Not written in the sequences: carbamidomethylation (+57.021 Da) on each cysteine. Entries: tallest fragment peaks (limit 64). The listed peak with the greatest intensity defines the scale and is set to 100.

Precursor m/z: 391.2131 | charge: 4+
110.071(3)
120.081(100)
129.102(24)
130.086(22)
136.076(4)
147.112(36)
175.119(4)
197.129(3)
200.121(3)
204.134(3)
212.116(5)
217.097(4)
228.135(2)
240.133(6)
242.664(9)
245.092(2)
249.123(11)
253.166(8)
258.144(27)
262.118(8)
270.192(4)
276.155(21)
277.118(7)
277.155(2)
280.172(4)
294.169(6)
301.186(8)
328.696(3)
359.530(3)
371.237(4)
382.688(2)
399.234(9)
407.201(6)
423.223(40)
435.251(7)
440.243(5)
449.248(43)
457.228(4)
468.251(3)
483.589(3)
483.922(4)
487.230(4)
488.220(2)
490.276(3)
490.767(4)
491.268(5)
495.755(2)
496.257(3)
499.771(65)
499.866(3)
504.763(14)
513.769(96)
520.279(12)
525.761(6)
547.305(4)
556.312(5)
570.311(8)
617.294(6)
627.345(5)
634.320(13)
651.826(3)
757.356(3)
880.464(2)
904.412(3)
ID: LRELDRNELFEK, probability 0.99
Modified residues: none
Chemical formula: C68H112N20O22
Precursor error: -1.7 ppm
Share of listed intensity explained: 69%
Cleavages seen: 10 of 11
Order not fixed by the main ion series: R6-N7
Ions assigned:
ion	m/z
imm F	120.08
b8++	513.77
b7++	449.25
y3	423.22
y1	147.11
y2-H2O	258.14
y1-H2O	129.10
y1-NH3	130.09
y2	276.16
b8-H2O++	504.76
internal-FE-CO	249.12
b3	399.23
b2-NH3	253.17
b9++	570.31
internal-FE	277.12
y8++	525.76
b7-H2O++	440.24
b5	627.35
y3++	212.12
b2	270.19
a3	371.24
y11+++ iso1	483.92
b3++	200.12
y11+++	483.59
y7++	468.25
b7-NH3	880.46

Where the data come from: Organisms in this study: Homo sapiens and Mus musculus. The proteins underwent trypsin digestion. Fragmentation used: HCD.